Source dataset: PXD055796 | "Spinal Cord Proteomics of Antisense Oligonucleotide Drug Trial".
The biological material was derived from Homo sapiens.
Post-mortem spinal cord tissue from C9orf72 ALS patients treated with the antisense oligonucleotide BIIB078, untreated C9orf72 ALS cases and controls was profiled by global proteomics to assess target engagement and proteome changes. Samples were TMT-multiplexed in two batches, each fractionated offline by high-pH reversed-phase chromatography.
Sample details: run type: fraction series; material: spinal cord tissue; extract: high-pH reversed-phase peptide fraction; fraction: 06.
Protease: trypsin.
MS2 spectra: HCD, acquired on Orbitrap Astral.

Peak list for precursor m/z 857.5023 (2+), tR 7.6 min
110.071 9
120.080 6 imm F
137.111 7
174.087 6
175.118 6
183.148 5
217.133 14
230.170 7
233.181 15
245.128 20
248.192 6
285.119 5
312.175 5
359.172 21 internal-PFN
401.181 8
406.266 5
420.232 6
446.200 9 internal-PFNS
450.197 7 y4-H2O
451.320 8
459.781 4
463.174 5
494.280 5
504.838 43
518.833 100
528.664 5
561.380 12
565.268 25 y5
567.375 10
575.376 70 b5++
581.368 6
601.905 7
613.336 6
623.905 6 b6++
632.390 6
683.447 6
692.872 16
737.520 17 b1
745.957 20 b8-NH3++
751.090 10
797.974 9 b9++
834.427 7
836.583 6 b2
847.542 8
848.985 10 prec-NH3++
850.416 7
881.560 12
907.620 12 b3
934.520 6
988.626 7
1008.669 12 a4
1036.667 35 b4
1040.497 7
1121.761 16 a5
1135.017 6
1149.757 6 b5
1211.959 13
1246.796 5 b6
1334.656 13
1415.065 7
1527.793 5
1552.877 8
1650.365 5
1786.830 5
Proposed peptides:
1) [TMTpro]-K[TMTpro]VAEIPFNST 0.99
Mods: a TMTpro tag on the N-terminus and a TMTpro tag on K1
Chemical formula: C66[13C]14H130N14[15N]4O22
Error: -3.4 ppm
Share of listed intensity explained: 37%
Bond coverage: 7 of 9
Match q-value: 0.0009
Cleavage: one end was not made by the enzyme
Stretches of unproven order: F7-S9